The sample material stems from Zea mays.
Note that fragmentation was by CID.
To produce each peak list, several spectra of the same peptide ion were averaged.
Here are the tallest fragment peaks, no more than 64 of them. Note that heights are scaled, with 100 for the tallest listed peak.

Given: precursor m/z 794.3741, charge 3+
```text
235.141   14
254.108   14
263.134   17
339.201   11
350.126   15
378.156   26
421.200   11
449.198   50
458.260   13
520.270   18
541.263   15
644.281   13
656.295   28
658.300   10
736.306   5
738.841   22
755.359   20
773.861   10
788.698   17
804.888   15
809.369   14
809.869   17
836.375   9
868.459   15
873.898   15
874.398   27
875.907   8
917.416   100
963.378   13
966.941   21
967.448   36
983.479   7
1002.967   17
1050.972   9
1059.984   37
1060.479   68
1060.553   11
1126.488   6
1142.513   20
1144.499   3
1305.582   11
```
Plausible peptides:
1. VYDAVSEAAGIYC[Carbamidomethyl]NLVN[Deamidated]EHGAK: 99%
Modified residues: carbamidomethylation on C13 and deamidation on N17 | Formula: C103H157N27O36S | Monoisotopic mass: 2380.1005 Da | Cleavages seen: 13 of 21 | Order not fixed by the main ion series: V1-Y2, A9-I11, C13-N14, E18-K22
Matched peaks: 541.263 = y5, 656.295 = y6, 755.359 = y7, 868.459 = y8, 1142.513 = y10, 1305.582 = y11, 773.861 = y14²⁺, 809.369 = y15²⁺, 873.898 = y16²⁺, 917.416 = y17²⁺, 966.941 = y18²⁺, 1059.984 = y20²⁺, 263.134 = b2, 378.156 = b3, 449.198 = b4, 644.281 = y11-H2O²⁺, 1050.972 = y20-H2O²⁺, 235.141 = a2, 421.200 = a4, 788.698 = precursor-NH3³⁺, 350.126 = int YDA, 809.869 = y15²⁺+i, 874.398 = y16²⁺+i, 967.448 = y18²⁺+i, 1060.479 = y20²⁺+i